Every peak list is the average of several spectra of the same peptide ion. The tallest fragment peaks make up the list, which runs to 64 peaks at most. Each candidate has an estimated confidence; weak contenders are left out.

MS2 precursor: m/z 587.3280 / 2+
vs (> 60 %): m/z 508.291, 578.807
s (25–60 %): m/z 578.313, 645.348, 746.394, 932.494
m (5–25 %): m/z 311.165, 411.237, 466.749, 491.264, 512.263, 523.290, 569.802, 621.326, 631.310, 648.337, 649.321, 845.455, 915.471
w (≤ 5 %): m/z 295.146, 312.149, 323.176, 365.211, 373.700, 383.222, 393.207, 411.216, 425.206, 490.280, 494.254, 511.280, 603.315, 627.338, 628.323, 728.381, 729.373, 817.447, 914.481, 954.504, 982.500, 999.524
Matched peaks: 411.237 = y3, 508.291 = y4, 645.348 = y5, 323.176 = y5(2+), 746.394 = y6, 373.700 = y6(2+), 845.455 = y7, 932.494 = y8, 466.749 = y8(2+), 523.290 = y9(2+), 999.524 = b9, 295.146 = y2-NH3, 490.280 = y4-H2O, 491.264 = y4-NH3, 628.323 = y5-NH3, 728.381 = y6-H2O, 729.373 = y6-NH3, 914.481 = y8-H2O, 915.471 = y8-NH3, 311.165 = b3-H2O, 312.149 = b3-NH3, 411.216 = b4-NH3, 511.280 = b5-H2O, 512.263 = b5-NH3, 648.337 = b6-H2O, 649.321 = b6-NH3, 982.500 = b9-NH3, 578.313 = precursor-H2O(2+), 578.807 = precursor-NH3(2+), 425.206 = SVTH internal
Rank 1: QLSVTHPVHR
Estimated probability: 99%
PTMs: none
Molecular formula: C51H84N18O14
Monoisotopic mass: 1172.6414 Da
Matched intensity: 91%
Residues whose order the peaks leave open: V8-H9

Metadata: Origin (species): Zea mays. The peptide ions were fragmented by CID.